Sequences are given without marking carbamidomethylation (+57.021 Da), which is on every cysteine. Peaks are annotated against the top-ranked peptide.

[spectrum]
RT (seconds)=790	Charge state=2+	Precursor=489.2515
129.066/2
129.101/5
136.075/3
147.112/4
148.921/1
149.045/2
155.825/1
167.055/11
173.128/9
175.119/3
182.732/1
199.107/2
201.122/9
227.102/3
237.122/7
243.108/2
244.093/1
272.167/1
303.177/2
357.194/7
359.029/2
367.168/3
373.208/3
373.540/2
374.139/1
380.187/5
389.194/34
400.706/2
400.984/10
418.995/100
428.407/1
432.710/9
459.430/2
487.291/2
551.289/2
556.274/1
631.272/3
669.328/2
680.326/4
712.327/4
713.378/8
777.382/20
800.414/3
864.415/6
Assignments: 147.112 y(1), 551.289 y(4), 680.326 y(5), 777.382 y(6), 389.194 y(6)^2, 864.415 y(7), 432.710 y(7)^2, 201.122 b(2), 129.101 y(1)-18, 487.291 y(4)-64, 713.378 y(6)-64, 357.194 y(6)-64^2, 380.187 y(6)-18^2, 800.414 y(7)-64, 173.128 a(2), 374.139 int. PEM(+15.99), 631.272 int. PEM(+15.99)KE
Possible peptides:
- ISPEM(+15.99)KEK, probability 98%
Modified residues: oxidation on M5
Formula: C41H72N10O15S
Error: -1.5 ppm
Bond coverage: 5 of 7
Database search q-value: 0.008
Measured neutral mass: 976.488 Da
Residues whose order the peaks leave open: M5-E7

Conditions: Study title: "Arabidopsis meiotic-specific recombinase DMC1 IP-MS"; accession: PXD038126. The sample comes from Arabidopsis thaliana. The sample: treatment: anti-FLAG immunoprecipitation. Protease for the digest: trypsin. Spectra from Orbitrap Fusion Lumos, fragmentation method HCD.